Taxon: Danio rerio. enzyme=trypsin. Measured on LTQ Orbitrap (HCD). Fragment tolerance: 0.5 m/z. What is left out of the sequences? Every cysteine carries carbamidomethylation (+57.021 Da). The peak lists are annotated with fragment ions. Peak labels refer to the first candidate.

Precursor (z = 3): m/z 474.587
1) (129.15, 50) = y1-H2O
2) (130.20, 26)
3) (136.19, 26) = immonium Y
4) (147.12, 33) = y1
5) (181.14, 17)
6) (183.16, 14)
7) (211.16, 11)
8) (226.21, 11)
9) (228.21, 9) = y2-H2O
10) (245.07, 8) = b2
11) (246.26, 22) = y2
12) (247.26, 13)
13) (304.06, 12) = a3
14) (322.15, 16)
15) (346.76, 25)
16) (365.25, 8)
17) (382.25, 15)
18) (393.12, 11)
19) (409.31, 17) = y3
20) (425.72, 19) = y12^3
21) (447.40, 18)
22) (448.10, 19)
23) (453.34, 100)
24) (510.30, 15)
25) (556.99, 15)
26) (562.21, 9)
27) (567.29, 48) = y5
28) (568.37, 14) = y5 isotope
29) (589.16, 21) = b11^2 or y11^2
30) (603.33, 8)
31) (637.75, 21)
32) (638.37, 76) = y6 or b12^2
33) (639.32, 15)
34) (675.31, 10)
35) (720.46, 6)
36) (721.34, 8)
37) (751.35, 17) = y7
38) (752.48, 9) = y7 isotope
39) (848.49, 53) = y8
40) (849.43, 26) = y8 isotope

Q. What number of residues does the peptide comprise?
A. It contains 13 residues.

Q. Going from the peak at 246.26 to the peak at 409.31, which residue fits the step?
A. A difference of 163.05 is observed; it matches tyrosine (Y), residue mass 163.06.

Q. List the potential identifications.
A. M[+15.9949]PSNKPLASAYVK (highly likely, 95%)

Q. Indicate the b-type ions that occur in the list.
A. b2.

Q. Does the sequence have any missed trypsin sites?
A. No site was missed.

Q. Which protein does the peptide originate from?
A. Vitellogenin 2 (vtg2, Q1MTC4), residues 720 to 732.

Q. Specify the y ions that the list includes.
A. y1, y2, y3, y5, y7, y8 and y12.